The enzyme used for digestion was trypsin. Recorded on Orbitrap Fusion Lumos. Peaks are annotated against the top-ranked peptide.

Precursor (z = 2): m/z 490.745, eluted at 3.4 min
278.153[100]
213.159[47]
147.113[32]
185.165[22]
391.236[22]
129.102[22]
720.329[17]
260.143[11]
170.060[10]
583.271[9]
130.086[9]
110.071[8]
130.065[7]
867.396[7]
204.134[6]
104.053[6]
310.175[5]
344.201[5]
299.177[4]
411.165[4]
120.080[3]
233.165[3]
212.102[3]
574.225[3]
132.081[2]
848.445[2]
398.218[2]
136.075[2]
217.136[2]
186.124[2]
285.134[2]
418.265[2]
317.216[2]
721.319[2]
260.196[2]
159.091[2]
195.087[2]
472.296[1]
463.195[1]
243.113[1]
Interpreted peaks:
147.113 y1 +K
310.175 y2 +Y
583.271 y5 +GSE
720.329 y6 +H
867.396 y7 +F
398.218 b3 +IFH
129.102 y1-H2O
130.086 y1-NH3
233.165 a2
411.165 int HGSE
110.071 H immonium
120.080 F immonium
136.075 Y immonium
Putative peptide: IFHGSEYK
Certainty: 0.99
Share of listed intensity explained: 31%
Backbone bonds with an ion: 5 of 7
Measured neutral mass: 979.475 Da